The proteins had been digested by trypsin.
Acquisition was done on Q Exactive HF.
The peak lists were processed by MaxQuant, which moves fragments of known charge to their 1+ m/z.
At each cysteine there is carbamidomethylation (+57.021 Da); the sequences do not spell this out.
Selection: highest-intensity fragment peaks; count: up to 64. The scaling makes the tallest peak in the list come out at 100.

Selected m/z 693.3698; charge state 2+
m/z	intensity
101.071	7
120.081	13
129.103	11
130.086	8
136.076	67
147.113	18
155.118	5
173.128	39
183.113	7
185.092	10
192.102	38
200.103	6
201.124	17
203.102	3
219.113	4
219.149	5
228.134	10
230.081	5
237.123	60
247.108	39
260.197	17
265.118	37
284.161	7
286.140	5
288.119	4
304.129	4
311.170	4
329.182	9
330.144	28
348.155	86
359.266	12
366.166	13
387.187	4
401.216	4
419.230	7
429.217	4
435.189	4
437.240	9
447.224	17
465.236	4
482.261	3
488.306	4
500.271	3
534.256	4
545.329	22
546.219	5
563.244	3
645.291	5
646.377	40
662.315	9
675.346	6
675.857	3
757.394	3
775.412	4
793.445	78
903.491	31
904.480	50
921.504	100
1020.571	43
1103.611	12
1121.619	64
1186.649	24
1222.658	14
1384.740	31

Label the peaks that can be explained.
147.11: y1, 260.20: y2, 359.27: y3, 488.31: y4, 545.33: y5, 646.38: y6, 793.45: y7, 921.50: y8, 1020.57: y9, 1121.62: y10, 1222.66: y11, 265.12: b2, 366.17: b3, 465.24: b4, 129.10: y1-H2O, 130.09: y1-NH3, 903.49: y8-H2O, 904.48: y8-NH3, 1103.61: y10-H2O, 247.11: b2-H2O, 348.16: b3-H2O, 447.22: b4-H2O, 237.12: a2, 437.24: a4, 173.13: internal-TV-CO, 183.11: internal-TV-H2O, 185.09: internal-TT-H2O, 201.12: internal-TV, 203.10: internal-TT, 228.13: internal-VQ, 286.14: internal-GEV, 288.12: internal-TGE, 311.17: internal-TVQ-H2O, 329.18: internal-TVQ, 387.19: internal-TGEV, 435.19: internal-FTGE, 101.07: imm Q, 120.08: imm F, 136.08: imm Y

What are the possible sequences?
1) YTTVQFTGEVLK | 99%